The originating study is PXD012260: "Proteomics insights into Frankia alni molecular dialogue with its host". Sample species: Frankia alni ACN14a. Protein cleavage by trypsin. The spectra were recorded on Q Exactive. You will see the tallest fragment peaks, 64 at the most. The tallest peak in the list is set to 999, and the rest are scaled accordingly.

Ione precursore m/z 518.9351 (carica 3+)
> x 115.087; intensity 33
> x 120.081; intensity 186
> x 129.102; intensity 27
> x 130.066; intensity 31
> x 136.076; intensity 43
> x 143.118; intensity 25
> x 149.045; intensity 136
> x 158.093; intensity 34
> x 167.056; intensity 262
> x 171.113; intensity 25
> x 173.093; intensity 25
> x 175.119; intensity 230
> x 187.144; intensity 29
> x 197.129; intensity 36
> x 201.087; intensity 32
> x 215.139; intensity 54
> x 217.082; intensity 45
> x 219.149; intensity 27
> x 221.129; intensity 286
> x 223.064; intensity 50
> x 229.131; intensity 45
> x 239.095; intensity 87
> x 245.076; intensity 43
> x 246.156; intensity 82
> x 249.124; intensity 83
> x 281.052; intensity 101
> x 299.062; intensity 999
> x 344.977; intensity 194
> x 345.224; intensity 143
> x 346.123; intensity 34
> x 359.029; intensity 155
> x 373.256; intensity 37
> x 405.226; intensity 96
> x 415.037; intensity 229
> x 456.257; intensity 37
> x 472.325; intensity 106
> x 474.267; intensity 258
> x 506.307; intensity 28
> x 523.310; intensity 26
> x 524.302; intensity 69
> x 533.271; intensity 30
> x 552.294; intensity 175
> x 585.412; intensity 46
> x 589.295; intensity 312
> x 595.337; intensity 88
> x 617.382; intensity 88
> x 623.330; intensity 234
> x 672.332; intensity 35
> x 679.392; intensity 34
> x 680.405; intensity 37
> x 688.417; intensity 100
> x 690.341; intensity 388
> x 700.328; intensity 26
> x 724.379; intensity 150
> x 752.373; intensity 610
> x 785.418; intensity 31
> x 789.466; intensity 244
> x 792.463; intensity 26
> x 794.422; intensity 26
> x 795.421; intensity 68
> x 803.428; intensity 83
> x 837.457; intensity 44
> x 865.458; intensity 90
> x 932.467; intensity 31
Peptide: RFTFAELTDEVAR [confident, 99%]
Elemental formula: C69H107N19O22 | Theoretical neutral mass: 1553.7838 Da | Precursor error: -0.2 ppm | Matched intensity: 56% | Bonds covered: 10 of 12 | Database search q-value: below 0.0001 | Protein match: Acetyl-CoA synthetase of the propionate catabolism operon with firefly luciferase-like ATPase domain (prpE, Q0RTP1) | Observed mass: 1553.783 Da | Order not shown by the fragments: R1-T3
Assignments: 175.119 y1 +R; 246.156 y2 +A; 345.224 y3 +V; 474.267 y4 +E; 589.295 y5 +D; 690.341 y6 +T; 803.428 y7 +L; 932.467 y8 +E; 405.226 b3 +RFT; 552.294 b4 +F; 623.330 b5 +A; 752.373 b6 +E; 865.458 b7 +L; 158.093 y1-NH3; 229.131 y2-NH3; 456.257 y4-H2O; 672.332 y6-H2O; 785.418 y7-H2O; 524.302 a4; 595.337 a5; 724.379 a6; 837.457 a7; 143.118 VA-CO internal; 171.113 VA internal; 173.093 AE-CO internal; 187.144 LT-CO internal; 197.129 LT-H2O internal; 201.087 AE internal; 215.139 LT internal; 217.082 TD internal; 221.129 FT-CO internal; 245.076 DE internal; 249.124 FT internal; 346.123 TDE internal; 120.081 F immonium